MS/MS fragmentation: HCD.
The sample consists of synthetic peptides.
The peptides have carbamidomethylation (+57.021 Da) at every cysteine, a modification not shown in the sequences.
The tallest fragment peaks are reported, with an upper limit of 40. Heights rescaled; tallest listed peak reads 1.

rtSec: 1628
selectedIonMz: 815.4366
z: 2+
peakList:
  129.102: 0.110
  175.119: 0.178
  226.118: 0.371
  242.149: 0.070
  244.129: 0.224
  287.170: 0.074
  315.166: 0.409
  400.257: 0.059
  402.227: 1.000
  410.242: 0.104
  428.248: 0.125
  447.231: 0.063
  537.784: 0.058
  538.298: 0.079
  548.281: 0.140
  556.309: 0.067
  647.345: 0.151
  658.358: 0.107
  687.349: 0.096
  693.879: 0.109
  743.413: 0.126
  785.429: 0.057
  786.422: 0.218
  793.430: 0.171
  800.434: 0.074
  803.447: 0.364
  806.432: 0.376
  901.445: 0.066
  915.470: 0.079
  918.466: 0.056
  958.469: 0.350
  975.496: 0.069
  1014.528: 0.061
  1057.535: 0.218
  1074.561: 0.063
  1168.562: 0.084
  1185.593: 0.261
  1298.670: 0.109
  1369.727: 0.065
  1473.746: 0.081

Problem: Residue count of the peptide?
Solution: 16 residues in total.

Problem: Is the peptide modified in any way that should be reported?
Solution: None to report.

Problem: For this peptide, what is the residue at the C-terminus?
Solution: Residue: arginine (R).

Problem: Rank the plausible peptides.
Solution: GSVALQVGDVRTSQGR
ID confidence: high
Lower-ranked matches: none found

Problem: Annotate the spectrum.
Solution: 175.119 y1, 226.118 b3-H2O, 242.149 internal LQ, 244.129 b3, 287.170 a4, 315.166 b4, 400.257 a5, 410.242 b5-H2O, 428.248 b5, 447.231 y4, 537.784 y10 2+, 538.298 b6-H2O, 548.281 y5, 556.309 b6, 658.358 y12 2+, 687.349 y6-NH3, 693.879 y13 2+, 743.413 y14 2+, 785.429 y7-H2O, 786.422 y7-NH3, 803.447 y7, 806.432 precursor-H2O 2+, 901.445 y8-NH3, 918.466 y8, 958.469 y9-NH3, 975.496 y9, 1057.535 y10-NH3, 1074.561 y10, 1185.593 y11-NH3, 1298.670 y12-NH3, 1369.727 y13-NH3

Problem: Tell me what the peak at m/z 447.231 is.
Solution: m/z 447.231, ion y4, the last 4 residues (SQGR), charge 1+.

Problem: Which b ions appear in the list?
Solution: b3, b4, b5 and b6.

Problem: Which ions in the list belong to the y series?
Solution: y1, y4, y5, y7, y8, y9, y10, y12, y13 and y14.

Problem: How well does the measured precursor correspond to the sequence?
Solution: Against the calculated m/z of 815.4370, the error is -0.5 ppm.